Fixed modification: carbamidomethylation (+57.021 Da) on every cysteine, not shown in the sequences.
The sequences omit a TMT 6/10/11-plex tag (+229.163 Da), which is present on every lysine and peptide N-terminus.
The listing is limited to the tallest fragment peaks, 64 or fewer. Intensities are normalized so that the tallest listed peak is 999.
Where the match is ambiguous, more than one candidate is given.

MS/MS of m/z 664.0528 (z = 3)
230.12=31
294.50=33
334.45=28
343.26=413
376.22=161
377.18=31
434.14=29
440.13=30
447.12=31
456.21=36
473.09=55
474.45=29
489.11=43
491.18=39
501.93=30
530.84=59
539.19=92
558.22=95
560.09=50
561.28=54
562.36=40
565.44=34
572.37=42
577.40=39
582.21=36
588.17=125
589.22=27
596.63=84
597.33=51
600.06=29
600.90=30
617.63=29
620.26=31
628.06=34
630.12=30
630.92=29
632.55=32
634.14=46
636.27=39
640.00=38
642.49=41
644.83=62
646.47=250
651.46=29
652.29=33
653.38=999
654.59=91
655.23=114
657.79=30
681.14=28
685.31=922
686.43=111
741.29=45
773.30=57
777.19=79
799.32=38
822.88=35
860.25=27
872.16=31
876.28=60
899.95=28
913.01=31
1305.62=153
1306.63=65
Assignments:
b10++	653.38
y4	685.31
y4++	343.26
y1	376.22
b10	1305.62
y3	588.17
y4 13C	686.43
b9++	596.63
b10 13C	1306.63
b3	561.28
y2	491.18
y3 13C	589.22
Best hit: FALVLSSMNLPPDK
ID confidence: firm
Bonds covered: 6 of 13
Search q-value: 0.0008
Protein: Formin-like protein 3 (FMNL3, Q8IVF7)
Organism: Homo sapiens
Precursor neutral mass: 1989.137 Da

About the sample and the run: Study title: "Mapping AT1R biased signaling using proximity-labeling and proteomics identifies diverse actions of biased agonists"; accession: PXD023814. organism=Homo sapiens. Recorded for this sample: material: cells (streptavidin-enriched proximity-labeled proteins); genotype: doxycycline-inducible AT1R-APEX overexpression; extract: biotin-streptavidin enrichment; method: TMT multiplexed labeling, Orbitrap. Digestion: trypsin. Ions fragmented via CID. Fragments were measured at unit resolution, so match them within 0.5 m/z.